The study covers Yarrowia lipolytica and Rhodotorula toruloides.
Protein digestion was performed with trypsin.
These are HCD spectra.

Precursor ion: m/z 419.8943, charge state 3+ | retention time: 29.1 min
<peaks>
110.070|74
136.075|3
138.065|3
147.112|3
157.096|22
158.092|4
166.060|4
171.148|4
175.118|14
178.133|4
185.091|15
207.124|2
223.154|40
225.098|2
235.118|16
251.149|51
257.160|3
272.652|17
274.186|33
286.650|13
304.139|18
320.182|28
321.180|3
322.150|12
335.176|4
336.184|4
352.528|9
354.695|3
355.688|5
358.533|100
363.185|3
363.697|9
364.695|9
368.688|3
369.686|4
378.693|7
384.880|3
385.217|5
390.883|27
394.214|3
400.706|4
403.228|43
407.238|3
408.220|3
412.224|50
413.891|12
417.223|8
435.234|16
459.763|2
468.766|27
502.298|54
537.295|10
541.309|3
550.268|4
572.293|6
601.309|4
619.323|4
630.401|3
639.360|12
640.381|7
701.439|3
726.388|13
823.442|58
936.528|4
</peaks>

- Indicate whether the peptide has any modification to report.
  No reportable modification.

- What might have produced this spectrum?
  SPHLPSHVEVR
Estimated confidence: 0.99

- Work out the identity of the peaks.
  175.118 -> y(1); 274.186 -> y(2); 403.228 -> y(3); 502.298 -> y(4); 639.360 -> y(5); 320.182 -> y(5)++; 726.388 -> y(6); 363.697 -> y(6)++; 823.442 -> y(7); 412.224 -> y(7)++; 936.528 -> y(8); 468.766 -> y(8)++; 537.295 -> y(9)++; 358.533 -> y(9)+++; 390.883 -> y(10)+++; 185.091 -> b(2); 322.150 -> b(3); 435.234 -> b(4); 619.323 -> b(6); 378.693 -> b(7)++; 158.092 -> y(1)-NH3; 257.160 -> y(2)-NH3; 385.217 -> y(3)-H2O; 354.695 -> y(6)-H2O++; 459.763 -> y(8)-H2O++; 304.139 -> b(3)-H2O; 417.223 -> b(4)-H2O; 601.309 -> b(6)-H2O; 369.686 -> b(7)-H2O++; 157.096 -> a(2); 407.238 -> a(4); 413.891 -> precursor-H2O+++; 207.124 -> int PH-CO; 223.154 -> int HL-CO; 225.098 -> int SH; 235.118 -> int PH; 251.149 -> int HL; 110.070 -> imm(H)